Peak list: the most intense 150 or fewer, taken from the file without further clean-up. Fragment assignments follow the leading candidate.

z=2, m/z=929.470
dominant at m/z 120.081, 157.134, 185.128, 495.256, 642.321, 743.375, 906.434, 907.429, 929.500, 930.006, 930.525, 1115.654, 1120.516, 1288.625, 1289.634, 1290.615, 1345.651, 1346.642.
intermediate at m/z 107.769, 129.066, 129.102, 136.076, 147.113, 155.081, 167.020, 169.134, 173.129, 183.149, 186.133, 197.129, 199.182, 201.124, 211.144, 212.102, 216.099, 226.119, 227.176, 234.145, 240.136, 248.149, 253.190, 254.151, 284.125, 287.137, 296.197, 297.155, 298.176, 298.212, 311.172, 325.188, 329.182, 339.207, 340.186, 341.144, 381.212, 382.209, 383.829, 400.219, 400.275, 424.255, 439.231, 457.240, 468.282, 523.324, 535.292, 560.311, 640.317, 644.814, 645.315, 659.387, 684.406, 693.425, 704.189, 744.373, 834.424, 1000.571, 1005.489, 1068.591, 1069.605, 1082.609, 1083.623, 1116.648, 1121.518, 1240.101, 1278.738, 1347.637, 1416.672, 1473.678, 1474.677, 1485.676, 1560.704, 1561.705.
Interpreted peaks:
- b2, 185.13
- a2, 157.13
- y12, 1345.65
- y12 M+1, 1346.64
- y11 M+1, 1289.63
- y7, 906.43
- y11, 1288.63
- y6, 743.38
- imm. F, 120.08
- y5, 642.32
- y9, 1120.52
- y4, 495.26
- int(LS), 201.12
- imm. Y, 136.08
- y15 M+1, 1561.71
- y8, 1005.49
- y14, 1473.68
- int(LSGA), 329.18
- int(SGA), 216.10
- int(AGP), 226.12
- y15, 1560.70
- y3, 381.21
- int(LL-CO), 199.18
- y12 M+2, 1347.64
- y6 M+1, 744.37
- b5-H2O, 424.26
- y9 M+1, 1121.52
- b2 M+1, 186.13
- int(GPAD), 341.14
- int(PAD), 284.13
- y1-H2O, 129.10
- y14 M+1, 1474.68
- int(GP), 155.08
- int(LS-CO), 173.13
- y2, 234.15
- y13, 1416.67
- b3, 298.21
- y11^2, 644.81
- y11^2 M+1, 645.32
- int(LL), 227.18
- int(AGPA), 297.16
- int(GA), 129.07
- y1, 147.11
Best match: ALLSGAGPADVYTFNFSK
How sure: confident, 99%
PTMs: none | Calculated mass: 1856.9309 Da | Bond coverage: 15 of 17 | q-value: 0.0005 | From protein: DNA repair protein XRCC4 (XRCC4, Q13426) | Measured neutral mass: 1856.925 Da | Residues whose order the peaks leave open: A1-L2, P8-A9

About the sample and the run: Derived from Homo sapiens. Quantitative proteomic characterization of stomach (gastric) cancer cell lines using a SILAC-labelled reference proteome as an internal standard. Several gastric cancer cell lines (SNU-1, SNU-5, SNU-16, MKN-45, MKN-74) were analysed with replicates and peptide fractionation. Sample conditions: strain: SNU-1; material: cells; health: stomach cancer; fraction: fraction 7. The digestion used trypsin. Tandem mass spectra were obtained on Q Exactive by means of HCD fragmentation.